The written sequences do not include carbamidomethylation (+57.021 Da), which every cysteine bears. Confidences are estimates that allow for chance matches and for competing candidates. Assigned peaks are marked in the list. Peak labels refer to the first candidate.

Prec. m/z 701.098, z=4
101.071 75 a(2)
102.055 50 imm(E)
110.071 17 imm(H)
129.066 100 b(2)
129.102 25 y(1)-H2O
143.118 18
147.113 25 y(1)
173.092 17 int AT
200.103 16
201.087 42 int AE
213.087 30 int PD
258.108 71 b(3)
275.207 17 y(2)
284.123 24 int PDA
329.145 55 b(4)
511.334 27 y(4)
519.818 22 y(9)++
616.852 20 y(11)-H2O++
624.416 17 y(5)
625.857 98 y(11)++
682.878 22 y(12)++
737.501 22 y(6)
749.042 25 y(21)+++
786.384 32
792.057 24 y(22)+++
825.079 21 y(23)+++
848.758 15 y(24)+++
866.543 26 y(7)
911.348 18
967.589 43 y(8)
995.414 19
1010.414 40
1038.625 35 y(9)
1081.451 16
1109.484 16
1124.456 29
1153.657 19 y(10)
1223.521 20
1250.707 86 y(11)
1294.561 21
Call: GAEAVEAGDHQSGEVNPDATEILHVKK (confident)
PTMs: none
Explained intensity: 81%
Bond coverage: 16 of 26
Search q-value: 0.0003
Neutral mass: 2800.363 Da

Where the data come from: In terms of species, the sample is from Homo sapiens. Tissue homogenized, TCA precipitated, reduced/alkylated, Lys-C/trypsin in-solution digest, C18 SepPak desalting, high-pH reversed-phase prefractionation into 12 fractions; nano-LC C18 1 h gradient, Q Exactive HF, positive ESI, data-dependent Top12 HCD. The sample: material: right atrium biopsy; clinical group: mitral valve regurgitation; fraction: 8. Proteins were subjected to digestion with trypsin. Fragmentation was carried out by HCD.